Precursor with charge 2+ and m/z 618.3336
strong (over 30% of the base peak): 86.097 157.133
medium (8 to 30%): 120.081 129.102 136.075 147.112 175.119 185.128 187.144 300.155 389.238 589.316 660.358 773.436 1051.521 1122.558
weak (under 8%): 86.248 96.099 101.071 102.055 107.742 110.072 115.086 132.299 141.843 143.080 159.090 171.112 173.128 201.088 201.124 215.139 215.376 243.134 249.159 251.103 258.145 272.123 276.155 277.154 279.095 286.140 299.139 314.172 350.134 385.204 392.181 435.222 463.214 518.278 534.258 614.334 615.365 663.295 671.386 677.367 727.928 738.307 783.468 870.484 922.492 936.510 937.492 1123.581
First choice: IADYLAAELEK, probability 90%
Mods: none | Chemical formula: C56H90N12O19 | Calculated monoisotopic mass: 1234.6445 Da | Bonds covered: 10 of 10 | Protein: Glutamate decarboxylase (ASPBRDRAFT_46120, A0A1L9UAY6) | Taxon: Aspergillus brasiliensis | Observed mass: 1234.653 Da
Fragment annotation: immonium L/I (86.097), immonium E (102.055), int. AA-CO (115.086), y1-H2O (129.102), immonium Y (136.075), int. AA (143.080), y1 (147.112), a2 (157.133), b2 (185.128), int. AE (201.088), int. EL-CO (215.139), int. EL (243.134), int. YL-CO (249.159), int. DY-CO (251.103), y2-H2O (258.145), int. AAE (272.123), y2 (276.155), int. YL (277.154), int. DY (279.095), b3 (300.155), int. AEL (314.172), int. ADY (350.134), int. LAAE (385.204), y3 (389.238), int. DYL (392.181), a4 (435.222), b4 (463.214), y4 (518.278), y5 (589.316), y6 (660.358), y7 (773.436), y8 (936.510), y9 (1051.521), y10 (1122.558)

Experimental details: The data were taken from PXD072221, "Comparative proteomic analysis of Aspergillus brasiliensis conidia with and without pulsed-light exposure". Source species: Aspergillus brasiliensis CBS 101740. Digestion protease: trypsin. What were the spectra measured on? Q Exactive HF.